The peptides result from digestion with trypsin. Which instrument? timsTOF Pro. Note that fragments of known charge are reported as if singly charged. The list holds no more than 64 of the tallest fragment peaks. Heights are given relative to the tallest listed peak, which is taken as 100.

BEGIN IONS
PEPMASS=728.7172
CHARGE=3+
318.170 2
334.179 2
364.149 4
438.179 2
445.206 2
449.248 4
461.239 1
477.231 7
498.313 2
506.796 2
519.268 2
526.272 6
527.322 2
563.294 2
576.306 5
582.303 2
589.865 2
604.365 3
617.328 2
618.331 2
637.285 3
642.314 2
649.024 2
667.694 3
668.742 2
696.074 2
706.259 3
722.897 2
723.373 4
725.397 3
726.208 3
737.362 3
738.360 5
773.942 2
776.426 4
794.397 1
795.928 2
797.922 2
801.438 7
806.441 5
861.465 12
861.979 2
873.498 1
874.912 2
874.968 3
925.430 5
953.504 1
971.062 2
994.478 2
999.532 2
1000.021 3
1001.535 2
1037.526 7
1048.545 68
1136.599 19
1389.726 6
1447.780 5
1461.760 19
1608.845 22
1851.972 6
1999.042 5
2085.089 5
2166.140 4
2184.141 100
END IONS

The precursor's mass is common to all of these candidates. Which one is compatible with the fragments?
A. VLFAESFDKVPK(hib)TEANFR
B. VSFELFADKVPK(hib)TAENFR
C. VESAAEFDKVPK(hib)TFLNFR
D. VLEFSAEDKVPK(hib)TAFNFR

Answer: B
Matched b and y ion counts: 10 for A, 17 for B, 2 for C and 5 for D.

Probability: 90%
Annotation:
y6	737.362
y8	1048.545
y12	1461.760
y13	1608.845
y14++	861.465
y16++	999.532
y17	2085.089
b3	334.179
b5	576.306
b6	723.373
b7	794.397
b9	1037.526
b9++	519.268
b10	1136.599
b11++	617.328
b12	1447.780
b15++	874.968
y13-H2O++	795.928
b4-H2O	445.206
b14-H2O++	801.438
precursor	2184.141
int(SFE)	364.149
int(ELFA)	461.239